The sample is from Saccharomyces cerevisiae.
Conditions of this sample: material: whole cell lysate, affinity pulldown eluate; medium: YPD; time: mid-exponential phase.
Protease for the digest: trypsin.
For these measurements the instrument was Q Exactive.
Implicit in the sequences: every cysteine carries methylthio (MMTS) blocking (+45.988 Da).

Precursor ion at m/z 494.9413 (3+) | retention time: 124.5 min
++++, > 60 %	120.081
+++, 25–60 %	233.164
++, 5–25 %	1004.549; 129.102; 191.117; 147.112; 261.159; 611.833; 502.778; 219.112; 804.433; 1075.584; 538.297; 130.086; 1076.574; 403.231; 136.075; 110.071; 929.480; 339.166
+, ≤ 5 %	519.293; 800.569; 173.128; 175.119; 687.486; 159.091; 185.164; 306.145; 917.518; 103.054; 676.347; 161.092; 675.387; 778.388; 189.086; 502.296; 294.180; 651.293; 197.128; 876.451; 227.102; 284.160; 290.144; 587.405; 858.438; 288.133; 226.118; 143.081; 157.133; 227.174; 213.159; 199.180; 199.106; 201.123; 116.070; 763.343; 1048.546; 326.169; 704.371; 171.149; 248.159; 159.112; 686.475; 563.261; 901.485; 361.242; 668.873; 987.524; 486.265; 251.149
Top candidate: FLFASIERPGAFK - 99%
Mass error: -0.7 ppm | Matched intensity: 69% | Bonds covered: 9 of 12 | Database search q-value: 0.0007 | Species: Saccharomyces cerevisiae
Interpreted peaks: 147.11 is y_1+, 294.18 is y_2+, 519.29 is y_5+, 675.39 is y_6+, 804.43 is y_7+, 917.52 is y_8+, 1004.55 is y_9+, 502.78 is y_9++, 1075.58 is y_10+, 538.30 is y_10++, 611.83 is y_11++, 261.16 is b_2+, 129.10 is y_1-H2O+, 130.09 is y_1-NH3+, 987.52 is y_9-NH3+, 233.16 is a_2+, 173.13 is int SI-CO, 191.12 is int FA-CO, 201.12 is int SI, 219.11 is int FA, 226.12 is int PGA, 288.13 is int FAS-H2O, 306.15 is int FAS, 486.27 is int SIER, 120.08 is immonium F